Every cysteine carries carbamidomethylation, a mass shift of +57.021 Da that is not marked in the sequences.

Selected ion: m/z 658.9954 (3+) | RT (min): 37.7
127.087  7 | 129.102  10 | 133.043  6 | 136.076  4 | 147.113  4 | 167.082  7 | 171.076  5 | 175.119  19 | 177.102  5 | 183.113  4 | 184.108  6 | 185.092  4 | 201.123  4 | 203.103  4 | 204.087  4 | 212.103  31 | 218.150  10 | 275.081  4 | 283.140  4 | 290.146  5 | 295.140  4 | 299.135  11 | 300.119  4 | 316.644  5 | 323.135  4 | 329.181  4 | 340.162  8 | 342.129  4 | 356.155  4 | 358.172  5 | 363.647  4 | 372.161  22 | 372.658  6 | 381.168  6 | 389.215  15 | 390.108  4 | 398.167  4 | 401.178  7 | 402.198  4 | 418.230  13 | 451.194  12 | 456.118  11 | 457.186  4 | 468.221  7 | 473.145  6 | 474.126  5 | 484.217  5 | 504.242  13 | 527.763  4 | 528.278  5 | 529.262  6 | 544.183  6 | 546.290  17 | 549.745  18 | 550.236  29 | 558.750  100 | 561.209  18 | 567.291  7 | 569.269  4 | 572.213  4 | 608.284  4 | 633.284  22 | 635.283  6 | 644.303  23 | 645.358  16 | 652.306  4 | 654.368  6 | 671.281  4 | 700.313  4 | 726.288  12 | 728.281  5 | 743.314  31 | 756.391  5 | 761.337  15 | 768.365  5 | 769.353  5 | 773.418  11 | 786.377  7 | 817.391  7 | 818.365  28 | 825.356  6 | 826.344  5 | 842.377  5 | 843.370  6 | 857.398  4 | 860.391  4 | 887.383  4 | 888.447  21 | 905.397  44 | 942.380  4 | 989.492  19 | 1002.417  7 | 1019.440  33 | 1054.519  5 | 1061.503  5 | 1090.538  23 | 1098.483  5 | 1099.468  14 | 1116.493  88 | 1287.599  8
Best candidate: EGK[Carbamyl]QVGSGVTTDQVQAEAK (confidence 85%) or [Carbamyl]-EGKQVGSGVTTDQVQAEAK (confidence 5%)
Same sequence; the site is what is uncertain.
Elemental formula: C80H135N25O33 | Theoretical neutral mass: 1973.9654 Da | Precursor mass error: -0.5 ppm | Cleavages seen: 11 of 18 | Precursor neutral mass: 1973.964 Da
Explained peaks, taking the likeliest candidate: 129.102 y1-H2O | 147.113 y1 | 171.076 b3-NH3²⁺ | 201.123 y2-NH3 | 218.150 y2 | 329.181 y3-H2O | 340.162 b3-H2O | 358.172 b3 | 418.230 y4 | 468.221 b4-H2O | 528.278 y5-H2O | 529.262 y5-NH3 | 546.290 y5 | 567.291 b5-H2O | 645.358 y6 | 756.391 y7-NH3 | 768.365 b8-H2O | 769.353 b8-NH3 | 773.418 y7 | 786.377 b8 | 888.447 y8 | 989.492 y9 | 1090.538 y10

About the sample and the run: Sample organism: Homo sapiens. Sample conditions: material: intervertebral disc; extract: 4M guanidine hydrochloride extract, tryptic peptides; fraction: high pH reversed-phase fraction 2. Enzyme used for proteolysis: trypsin. The spectra come from Orbitrap Fusion Lumos, and fragmentation was by HCD.